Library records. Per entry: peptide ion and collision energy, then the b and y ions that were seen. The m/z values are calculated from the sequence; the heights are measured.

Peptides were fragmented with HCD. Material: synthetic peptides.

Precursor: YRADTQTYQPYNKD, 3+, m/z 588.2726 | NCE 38
[134.04,11] <y1>
[262.14,30] <y2>
[304.15,9] <b5^2+>
[318.65,19] <y5^2+>
[320.17,9] <b2>
[368.17,6] <b6^2+>
[376.18,45] <y3>
[391.21,4] <b3>
[418.70,9] <b7^2+>
[500.23,4] <b8^2+>
[506.24,57] <b4>
[539.25,21] <y4>
[607.28,34] <b5>
[636.30,100] <y5>
[735.34,60] <b6>
[764.36,6] <y6>
[836.39,55] <b7>
[927.42,6] <y7>
[999.45,19] <b8>
[1127.51,6] <b9>

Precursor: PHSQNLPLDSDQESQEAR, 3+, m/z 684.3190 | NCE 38
[175.12,34] <y1>
[235.12,58] <b2>
[246.16,38] <y2>
[282.63,10] <b5^2+>
[322.15,14] <b3>
[339.17,12] <b6^2+>
[375.20,21] <y3>
[387.70,7] <b7^2+>
[450.21,9] <b4>
[503.26,22] <y4>
[564.25,73] <b5>
[590.29,100] <y5>
[677.34,97] <b6>
[687.81,2] <y12^2+>
[719.33,62] <y6>
[774.39,3] <b7>
[847.39,47] <y7>
[887.47,6] <b8>
[962.42,23] <y8>
[1002.50,8] <b9>
[1049.45,37] <y9>
[1164.48,40] <y10>
[1204.56,3] <b11>
[1277.56,12] <y11>
[1374.61,10] <y12>

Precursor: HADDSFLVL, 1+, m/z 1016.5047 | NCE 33
[209.10,64] <b2>
[324.13,27] <b3>
[439.16,59] <b4>
[526.19,36] <b5>
[673.26,76] <b6>
[786.34,100] <b7>
[885.41,41] <b8>

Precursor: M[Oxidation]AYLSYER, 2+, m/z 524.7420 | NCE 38
[175.12,55] <y1>
[219.08,50] <b2>
[304.16,10] <y2>
[382.14,33] <b3>
[467.22,19] <y3>
[554.26,98] <y4>
[667.34,100] <y5>
[830.40,87] <y6>
[901.44,33] <y7>

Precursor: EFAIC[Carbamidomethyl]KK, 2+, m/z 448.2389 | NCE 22
[147.11,10] <y1>
[274.66,4] <y4^2+>
[275.21,8] <y2>
[277.12,24] <b2>
[310.18,25] <y5^2+>
[348.16,10] <b3>
[383.72,37] <y6^2+>
[435.24,63] <y3>
[461.24,2] <b4>
[548.32,38] <y4>
[619.36,100] <y5>
[749.37,10] <b6>
[766.43,5] <y6>

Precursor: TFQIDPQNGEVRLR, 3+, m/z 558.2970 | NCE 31
[175.12,2] <y1>
[249.12,8] <b2>
[377.18,5] <b3>
[422.24,1] <y7^2+>
[486.27,1] <y8^2+>
[534.80,100] <y9^2+>
[543.37,1] <y4>
[592.31,15] <y10^2+>
[648.85,25] <y11^2+>
[712.88,40] <y12^2+>
[786.42,1] <y13^2+>

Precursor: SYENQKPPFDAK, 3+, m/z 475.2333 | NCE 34
[147.11,21] <y1>
[218.15,33] <y2>
[251.10,14] <b2>
[333.18,7] <y3>
[337.68,6] <y6^2+>
[480.25,4] <y4>
[522.78,6] <y9^2+>
[546.26,12] <b9^2+>
[577.30,22] <y5>
[587.30,7] <y10^2+>
[668.83,1] <y11^2+>
[674.35,100] <y6>
[802.45,11] <y7>

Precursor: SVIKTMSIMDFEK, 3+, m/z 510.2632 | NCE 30
[147.11,36] <y1>
[187.11,35] <b2>
[276.16,11] <y2>
[300.19,2] <b3>
[335.15,7] <y5^2+>
[423.22,25] <y3>
[529.33,6] <b5>
[538.25,48] <y4>
[615.30,15] <y10^2+>
[660.37,8] <b6>
[669.29,100] <y5>
[671.84,21] <y11^2+>
[721.38,7] <y12^2+>
[747.41,29] <b7>
[782.38,13] <y6>
[860.49,4] <b8>
[869.41,25] <y7>
[1000.45,15] <y8>
[1101.50,46] <y9>

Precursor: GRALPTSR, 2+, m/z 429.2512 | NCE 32
[175.12,40] <y1>
[214.13,20] <b2>
[230.63,11] <y4^2+>
[262.15,9] <y2>
[285.17,9] <b3>
[298.68,10] <b6^2+>
[398.25,44] <b4>
[460.25,100] <y4>
[573.34,24] <y5>
[596.35,22] <b6>
[644.37,66] <y6>
[683.38,11] <b7>

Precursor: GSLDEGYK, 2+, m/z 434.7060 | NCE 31
[145.06,21] <b2>
[147.11,24] <y1>
[258.14,2] <b3>
[310.18,20] <y2>
[362.68,4] <y6^2+>
[367.20,36] <y3>
[496.24,40] <y4>
[611.27,100] <y5>
[724.35,37] <y6>

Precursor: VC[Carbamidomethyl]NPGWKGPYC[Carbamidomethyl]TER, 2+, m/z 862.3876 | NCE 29
[175.12,10] <y1>
[260.11,27] <b2>
[374.15,13] <b3>
[675.82,83] <y11^2+>
[714.30,13] <b6>
[732.84,37] <y12^2+>
[812.85,17] <y13^2+>
[825.36,23] <y6>
[882.38,100] <y7>
[1010.47,47] <y8>
[1253.57,10] <y10>
[1350.63,30] <y11>
[1464.67,3] <y12>

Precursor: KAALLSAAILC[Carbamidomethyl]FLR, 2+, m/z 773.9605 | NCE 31
[175.12,13] <y1>
[200.14,6] <b2>
[271.18,8] <b3>
[384.26,25] <b4>
[435.27,6] <y3>
[497.34,27] <b5>
[584.38,7] <b6>
[595.30,9] <y4>
[638.88,4] <y11^2+>
[655.41,10] <b7>
[674.39,5] <y12^2+>
[708.39,20] <y5>
[726.45,7] <b8>
[821.47,18] <y6>
[839.53,6] <b9>
[892.51,29] <y7>
[963.54,26] <y8>
[1050.58,100] <y9>
[1163.66,65] <y10>
[1347.78,25] <y12>
[1418.82,13] <y13>

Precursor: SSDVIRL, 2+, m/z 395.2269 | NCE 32
[175.07,29] <b2>
[250.68,1] <y4^2+>
[288.20,28] <y2>
[290.10,14] <b3>
[401.29,48] <y3>
[500.36,60] <y4>
[615.38,100] <y5>
[702.41,27] <y6>